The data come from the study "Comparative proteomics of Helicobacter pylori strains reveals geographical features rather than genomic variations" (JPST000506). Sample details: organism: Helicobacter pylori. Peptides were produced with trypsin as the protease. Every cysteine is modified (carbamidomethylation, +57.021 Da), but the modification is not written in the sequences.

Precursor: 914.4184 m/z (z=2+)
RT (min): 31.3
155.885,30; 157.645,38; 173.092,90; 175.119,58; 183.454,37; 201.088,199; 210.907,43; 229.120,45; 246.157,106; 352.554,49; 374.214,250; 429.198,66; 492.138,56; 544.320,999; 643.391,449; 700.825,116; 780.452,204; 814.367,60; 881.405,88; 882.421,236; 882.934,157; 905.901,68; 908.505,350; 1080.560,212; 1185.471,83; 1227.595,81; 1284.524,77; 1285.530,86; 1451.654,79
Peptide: AEIDGDM[Oxidation]GDQHVGLQAR (prob. 99%)
Modified residues: oxidation on M7; Elemental formula: C73H118N24O29S; Theoretical neutral mass: 1826.8217 Da; Precursor error: +0.3 ppm; Bond coverage: 11 of 16; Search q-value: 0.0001; Protein: Protein RecA (recA, P42445); Residues: 154-170; Neutral mass: 1826.822 Da; Order not fixed by the main ion series: A1-E2, I3-D4, G5-D6, G8-D9, G13-L14
Fragment assignments: y5 = 544.32; y6 = 643.39; y8 = 908.51; y3 = 374.21; parent-CH4SO²⁺ = 882.42; y10 = 1080.56; y7 = 780.45; b2 = 201.09; y2 = 246.16; a2 = 173.09; b12 iso1 = 1285.53; b11 = 1185.47; y11 = 1227.60; b12 = 1284.52; parent-NH3²⁺ = 905.90; b4 = 429.20; y15²⁺ = 814.37; y1 = 175.12; int ID = 229.12